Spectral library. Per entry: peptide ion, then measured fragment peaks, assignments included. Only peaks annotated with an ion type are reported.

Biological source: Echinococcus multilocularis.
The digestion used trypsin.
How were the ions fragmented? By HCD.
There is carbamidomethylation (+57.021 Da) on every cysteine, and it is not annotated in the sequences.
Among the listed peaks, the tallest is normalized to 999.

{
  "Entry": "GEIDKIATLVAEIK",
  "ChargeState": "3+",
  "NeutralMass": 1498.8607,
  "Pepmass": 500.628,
  "x": [129.10, 130.09, 147.11, 159.08, 187.07, 242.19, 260.20, 300.15, 357.21, 385.24, 389.24, 413.24, 460.28, 470.30, 559.34, 638.35, 656.36, 672.43, 727.39, 773.48, 810.44, 826.50, 828.44, 844.51, 957.59],
  "rel_int": [999, 236, 495, 569, 390, 68, 478, 340, 147, 65, 84, 80, 461, 96, 491, 69, 126, 157, 79, 123, 94, 64, 78, 258, 82],
  "assignment": ["y1-H2O", "y1-NH3", "y1", "a2", "b2", "y2-H2O", "y2", "b3", "int IDK", "int ATLV", "y3", "int LVAE", "y4", "y9-H2O^2", "y5", "b6-H2O", "b6", "y6", "b7", "y7", "b8-H2O", "y8-H2O", "b8", "y8", "y9"]
}
How sure: 99%